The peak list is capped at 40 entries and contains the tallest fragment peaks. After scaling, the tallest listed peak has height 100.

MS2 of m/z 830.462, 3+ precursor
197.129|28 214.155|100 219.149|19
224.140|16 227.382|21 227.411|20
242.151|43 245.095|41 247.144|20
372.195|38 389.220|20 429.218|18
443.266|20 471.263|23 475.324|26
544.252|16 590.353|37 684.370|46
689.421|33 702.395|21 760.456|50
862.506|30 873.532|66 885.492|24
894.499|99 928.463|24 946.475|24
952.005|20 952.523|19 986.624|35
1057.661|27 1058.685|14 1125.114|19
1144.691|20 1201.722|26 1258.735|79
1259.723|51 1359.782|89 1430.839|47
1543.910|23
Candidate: QIFVVDPM(+15.99)LATGGSAILAVDSLKK
Conf.: firm
PTMs: oxidation on M8
Theoretical neutral mass: 2488.3611 Da
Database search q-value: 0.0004
Neutral mass: 2488.364 Da
Identified fragments:
  214.155 a2
  219.149 FV-CO internal
  224.140 b2-H2O
  242.151 b2
  245.095 PM(+15.99) internal
  247.144 FV internal
  372.195 b3-NH3
  389.220 b3
  429.218 PM(+15.99)LA internal
  471.263 b4-NH3
  475.324 y4
  590.353 y5
  684.370 b6-H2O
  689.421 y6
  702.395 b6
  760.456 y7
  862.506 y18-CH4SO++
  873.532 y8
  885.492 y18-H2O++
  894.499 y18++
  928.463 b8-H2O
  946.475 b8
  952.005 y19++
  986.624 y9
  1057.661 y10
  1144.691 y11
  1201.722 y12
  1258.735 y13
  1359.782 y14
  1430.839 y15
  1543.910 y16

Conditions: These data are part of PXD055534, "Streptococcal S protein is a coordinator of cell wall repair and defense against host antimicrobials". In terms of species, the sample is from Streptococcus pneumoniae D39. Conditions of this sample: strain: D39; material: cell lysate; medium: C+Y medium; time: exponential phase (OD600 0.2); extract: GFP-Trap pull-down. The digesting enzyme was trypsin. Spectra were acquired on Orbitrap Exploris 480.